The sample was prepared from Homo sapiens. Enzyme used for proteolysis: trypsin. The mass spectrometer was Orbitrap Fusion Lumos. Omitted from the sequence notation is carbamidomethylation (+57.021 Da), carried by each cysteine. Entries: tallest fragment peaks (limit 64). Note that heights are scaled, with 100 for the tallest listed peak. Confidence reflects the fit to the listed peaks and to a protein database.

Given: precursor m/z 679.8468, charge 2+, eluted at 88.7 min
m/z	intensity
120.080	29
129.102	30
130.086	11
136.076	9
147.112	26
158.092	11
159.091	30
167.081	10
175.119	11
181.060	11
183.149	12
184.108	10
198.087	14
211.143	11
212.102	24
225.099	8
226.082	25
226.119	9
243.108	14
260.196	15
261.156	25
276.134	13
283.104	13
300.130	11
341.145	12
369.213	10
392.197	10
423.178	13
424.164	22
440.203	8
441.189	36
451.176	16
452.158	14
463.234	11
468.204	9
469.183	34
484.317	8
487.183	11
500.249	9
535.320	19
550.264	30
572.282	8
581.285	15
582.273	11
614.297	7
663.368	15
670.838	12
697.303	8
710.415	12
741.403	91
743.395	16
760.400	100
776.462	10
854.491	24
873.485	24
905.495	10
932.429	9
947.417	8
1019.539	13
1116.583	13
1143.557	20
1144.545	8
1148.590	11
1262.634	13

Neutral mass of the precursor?
1357.679 Da, obtained as 2 × (m/z − 1.00728).

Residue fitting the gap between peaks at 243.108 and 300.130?
Measured gap 57.022 versus residue mass 57.021: a match to glycine (G).

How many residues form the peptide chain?
The peptide is 12 residues long.

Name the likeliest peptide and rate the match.
QNGWLPISAMNK
Confidence: 99%

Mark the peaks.
y1-H2O+ 129.102, y1-NH3+ 130.086, y1+ 147.112, immonium W 159.091, b2-H2O+ 225.099, b2-NH3+ 226.082, b2+ 243.108, y2+ 261.156, b3-NH3+ 283.104, b3+ 300.130, internal PISA 369.213, y3+ 392.197, y4+ 463.234, b4-NH3+ 469.183, internal PISAM 500.249, y5+ 550.264, b5-H2O+ 581.285, internal PISAMN 614.297, precursor-H2O++ 670.838, y7+ 760.400, y8+ 873.485, y10+ 1116.583

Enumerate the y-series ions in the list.
y1, y2, y3, y4, y5, y7, y8 and y10.

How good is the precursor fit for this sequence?
Against the calculated m/z of 679.8479, the error is -1.6 ppm.

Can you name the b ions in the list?
b2 and b3.